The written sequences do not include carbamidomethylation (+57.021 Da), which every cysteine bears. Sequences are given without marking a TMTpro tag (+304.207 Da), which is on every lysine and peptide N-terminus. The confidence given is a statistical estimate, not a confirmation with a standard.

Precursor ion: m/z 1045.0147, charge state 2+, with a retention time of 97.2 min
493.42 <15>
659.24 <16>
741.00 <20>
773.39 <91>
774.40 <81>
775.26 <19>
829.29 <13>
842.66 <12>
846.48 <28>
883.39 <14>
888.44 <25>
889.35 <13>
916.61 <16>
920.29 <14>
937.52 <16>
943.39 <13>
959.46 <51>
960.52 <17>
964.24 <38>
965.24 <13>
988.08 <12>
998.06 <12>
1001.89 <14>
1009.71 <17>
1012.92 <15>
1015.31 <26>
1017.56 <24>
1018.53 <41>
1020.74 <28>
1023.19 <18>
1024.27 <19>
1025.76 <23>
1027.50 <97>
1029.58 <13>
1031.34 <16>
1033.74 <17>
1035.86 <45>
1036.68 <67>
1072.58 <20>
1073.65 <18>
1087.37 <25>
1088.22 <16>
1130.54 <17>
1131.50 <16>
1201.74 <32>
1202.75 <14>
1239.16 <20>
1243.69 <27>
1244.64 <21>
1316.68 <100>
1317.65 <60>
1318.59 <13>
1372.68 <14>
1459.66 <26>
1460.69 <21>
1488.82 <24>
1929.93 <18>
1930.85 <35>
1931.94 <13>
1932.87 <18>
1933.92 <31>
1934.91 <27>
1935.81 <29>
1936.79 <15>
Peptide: STHSELLEDYYQSGR (very high)
Precursor error: +3.1 ppm; Bond coverage: 8 of 14; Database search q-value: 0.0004; Protein: ATP-binding cassette sub-family D member 3 (ABCD3, P28288); Location: 348-362
What each peak is: 493.42: b2 | 773.39: y6 | 846.48: b5 | 888.44: y7 | 889.35: y7 isotope | 959.46: b6 | 960.52: b6 isotope | 1017.56: y8 | 1035.86: p-H2O++ | 1072.58: b7 | 1130.54: y9 | 1201.74: b8 | 1202.75: b8 isotope | 1243.69: y10 | 1244.64: y10 isotope | 1316.68: b9 | 1317.65: b9 isotope | 1372.68: y11 | 1459.66: y12 | 1460.69: y12 isotope

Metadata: The origin of the sample is Homo sapiens. Recorded for this sample: strain: HEK293A; material: cells; extract: streptavidin pulldown of biotinylated proteins; multiplexed conditions: Galphaq(Q209L)-TurboID, Galphaq(wild type)-TurboID, TurboID-CaaX control. Protein digestion was performed with trypsin. The peptide ions were fragmented by CID; the mass spectrometer was Orbitrap Fusion. Low-resolution MS/MS; allow 0.5 m/z on fragment masses.